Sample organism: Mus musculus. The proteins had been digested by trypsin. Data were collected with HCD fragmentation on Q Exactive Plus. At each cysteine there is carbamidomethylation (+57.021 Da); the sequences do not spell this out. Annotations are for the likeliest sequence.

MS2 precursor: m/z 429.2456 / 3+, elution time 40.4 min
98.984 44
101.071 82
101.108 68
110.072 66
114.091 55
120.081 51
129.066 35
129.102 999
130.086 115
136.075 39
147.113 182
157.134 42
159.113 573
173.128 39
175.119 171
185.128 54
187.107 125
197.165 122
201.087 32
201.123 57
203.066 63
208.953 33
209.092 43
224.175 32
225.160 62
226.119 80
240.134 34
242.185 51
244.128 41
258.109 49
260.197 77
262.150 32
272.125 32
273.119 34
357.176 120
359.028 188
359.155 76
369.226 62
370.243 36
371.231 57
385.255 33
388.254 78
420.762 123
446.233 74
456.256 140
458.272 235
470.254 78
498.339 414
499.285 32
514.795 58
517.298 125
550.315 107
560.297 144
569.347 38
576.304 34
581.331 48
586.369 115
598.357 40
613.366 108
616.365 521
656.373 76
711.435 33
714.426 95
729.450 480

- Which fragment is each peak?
  175.119 is y1 +R, 262.150 is y2 +S, 458.272 is y4 +PV, 586.369 is y5 +K, 714.426 is y6 +Q, 514.795 is y10++, 550.315 is y11++ +A, 187.107 is b2 +SV, 240.134 is b3-H2O, 159.113 is a2, 273.119 is int. AGGS, 370.243 is int. LQK, 101.071 is Q immonium, 101.108 is K immonium

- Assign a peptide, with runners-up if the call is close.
  SVAGGSLQKPVSR [confident]
Likely interfering peptide: KLVEQLK (2+, m/z 429.28): 147.113 is y1, 242.185 is b2, 260.197 is y2, 388.254 is y3, 517.298 is y4, 598.357 is b5, 616.365 is y5, 711.435 is b6, 729.450 is y6